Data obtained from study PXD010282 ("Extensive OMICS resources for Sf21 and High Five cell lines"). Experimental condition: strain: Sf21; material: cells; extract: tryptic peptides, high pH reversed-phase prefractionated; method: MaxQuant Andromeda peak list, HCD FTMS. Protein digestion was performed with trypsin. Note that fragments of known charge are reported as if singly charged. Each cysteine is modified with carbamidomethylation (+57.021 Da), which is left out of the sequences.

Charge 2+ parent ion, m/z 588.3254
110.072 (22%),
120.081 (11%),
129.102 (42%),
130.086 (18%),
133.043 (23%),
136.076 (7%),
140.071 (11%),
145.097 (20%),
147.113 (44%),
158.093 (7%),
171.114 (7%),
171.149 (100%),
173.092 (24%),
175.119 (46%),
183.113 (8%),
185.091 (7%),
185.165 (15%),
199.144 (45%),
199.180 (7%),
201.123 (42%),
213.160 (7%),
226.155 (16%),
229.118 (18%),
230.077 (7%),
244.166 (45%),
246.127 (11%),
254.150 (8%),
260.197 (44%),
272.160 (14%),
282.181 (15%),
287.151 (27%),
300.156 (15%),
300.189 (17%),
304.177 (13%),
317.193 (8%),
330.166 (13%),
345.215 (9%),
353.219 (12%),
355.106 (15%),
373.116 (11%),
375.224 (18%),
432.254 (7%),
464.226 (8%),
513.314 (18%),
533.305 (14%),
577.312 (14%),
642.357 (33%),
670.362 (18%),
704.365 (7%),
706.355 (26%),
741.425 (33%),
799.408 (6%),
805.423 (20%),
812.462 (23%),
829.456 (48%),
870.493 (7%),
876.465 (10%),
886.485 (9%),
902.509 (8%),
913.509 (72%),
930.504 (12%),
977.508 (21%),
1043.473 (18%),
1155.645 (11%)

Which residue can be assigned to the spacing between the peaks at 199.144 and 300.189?
Between the peaks lies a gap of 101.045, matching threonine (T), for which the residue mass is 101.048.

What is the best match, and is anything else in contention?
{"VVTAVELM(ox)AAR": 0.99}

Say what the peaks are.
y1 175.119
y3 317.193
y4 464.226
y5 577.312
y6 706.355
y7 805.423
y8 876.465
y9 977.508
b2 199.144
b3 300.189
b9 930.504
y1-NH3 158.093
y5-CH4SO 513.314
y6-CH4SO 642.357
y7-CH4SO 741.425
y8-CH4SO 812.462
y9-CH4SO 913.509
b3-H2O 282.181
b4-H2O 353.219
a2 171.149
internal VTA-H2O 254.150
internal VTA 272.160
internal AVE 300.156

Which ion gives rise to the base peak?
Ion: a2. m/z: 171.149. Corresponds to the first 2 residues (VV), charge 1+, minus CO.